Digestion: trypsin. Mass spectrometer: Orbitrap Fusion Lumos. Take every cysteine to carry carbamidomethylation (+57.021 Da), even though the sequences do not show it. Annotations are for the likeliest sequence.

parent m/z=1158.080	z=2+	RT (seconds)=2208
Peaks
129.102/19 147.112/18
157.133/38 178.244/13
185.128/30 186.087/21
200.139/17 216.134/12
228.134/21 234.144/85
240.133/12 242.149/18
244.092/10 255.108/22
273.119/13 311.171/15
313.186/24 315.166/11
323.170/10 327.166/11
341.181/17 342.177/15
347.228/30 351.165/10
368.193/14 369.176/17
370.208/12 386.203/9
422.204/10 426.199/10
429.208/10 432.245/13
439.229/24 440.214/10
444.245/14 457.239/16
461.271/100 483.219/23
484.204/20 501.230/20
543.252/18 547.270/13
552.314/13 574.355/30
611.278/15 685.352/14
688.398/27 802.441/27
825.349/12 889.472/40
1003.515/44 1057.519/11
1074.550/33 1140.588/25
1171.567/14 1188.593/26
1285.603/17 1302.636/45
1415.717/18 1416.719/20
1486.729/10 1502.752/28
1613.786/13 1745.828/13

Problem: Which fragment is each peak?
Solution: {"y1+": 147.112, "y2+": 234.144, "y3+": 347.228, "y4+": 461.271, "y5+": 574.355, "y6+": 688.398, "y7+": 802.441, "y8+": 889.472, "y9+": 1003.515, "y10+": 1074.550, "y11+": 1188.593, "y12+": 1302.636, "y13+": 1415.717, "y14+": 1502.752, "y16+": 1745.828, "b2+": 185.128, "b3+": 313.186, "b4+": 370.208, "b5+": 457.239, "b7+": 685.352, "y1-H2O+": 129.102, "y2-H2O+": 216.134, "y4-NH3+": 444.245, "y10-NH3+": 1057.519, "y11-NH3+": 1171.567, "y12-NH3+": 1285.603, "y15-NH3+": 1613.786, "b5-H2O+": 439.229, "b5-NH3+": 440.214, "b6-H2O+": 552.314, "a2+": 157.133, "QG internal": 186.087, "LN-CO internal": 200.139, "LN internal": 228.134, "LQ internal": 242.149, "DQ internal": 244.092, "QGS-H2O internal": 255.108, "QGS internal": 273.119, "SLN internal": 315.166, "LNN internal": 342.177, "LQGS internal": 386.203, "SLNN internal": 429.208, "y13+ isotope": 1416.719}

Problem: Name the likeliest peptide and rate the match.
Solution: ALQGSLDQSLNNANSNNINISK (99%)

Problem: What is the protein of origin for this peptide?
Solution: Uncharacterized protein (CTM46_03220, A0A2D3LJ10), residues 70 to 91; number of other genes with the same peptide: 9.